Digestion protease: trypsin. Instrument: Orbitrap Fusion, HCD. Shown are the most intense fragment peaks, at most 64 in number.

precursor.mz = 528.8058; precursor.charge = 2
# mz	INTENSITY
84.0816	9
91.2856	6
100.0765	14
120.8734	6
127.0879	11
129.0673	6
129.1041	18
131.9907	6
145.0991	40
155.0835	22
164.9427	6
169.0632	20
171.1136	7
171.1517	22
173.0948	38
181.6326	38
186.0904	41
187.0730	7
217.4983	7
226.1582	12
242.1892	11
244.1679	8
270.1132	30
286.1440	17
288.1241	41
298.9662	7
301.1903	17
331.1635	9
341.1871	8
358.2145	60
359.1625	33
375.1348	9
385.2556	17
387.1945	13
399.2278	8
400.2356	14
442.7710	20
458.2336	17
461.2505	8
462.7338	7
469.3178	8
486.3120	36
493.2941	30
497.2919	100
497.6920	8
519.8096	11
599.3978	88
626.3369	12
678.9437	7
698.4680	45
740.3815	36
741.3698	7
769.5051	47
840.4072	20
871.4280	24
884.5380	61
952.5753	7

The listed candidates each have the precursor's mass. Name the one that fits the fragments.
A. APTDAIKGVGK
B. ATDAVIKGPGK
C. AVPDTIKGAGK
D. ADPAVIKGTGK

Candidate B: ATDAVIKGPGK.

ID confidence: almost certain
Peak assignments:
imm. K-NH3: 84.0816
y1-H2O: 129.1041
a2: 145.0991
b2-H2O: 155.0835
b2: 173.0948
int. DA: 187.0730
int. IK: 242.1892
b3-H2O: 270.1132
int. DAV: 286.1440
b3: 288.1241
y3: 301.1903
y4-NH3: 341.1871
y4: 358.2145
b4: 359.1625
y8 2+: 385.2556
int. TDAV: 387.1945
int. DAVI: 399.2278
y9 2+: 442.7710
b5: 458.2336
y5: 486.3120
y10 2+: 493.2941
parent-H2O 2+: 519.8096
y6: 599.3978
y7: 698.4680
y8: 769.5051
y9: 884.5380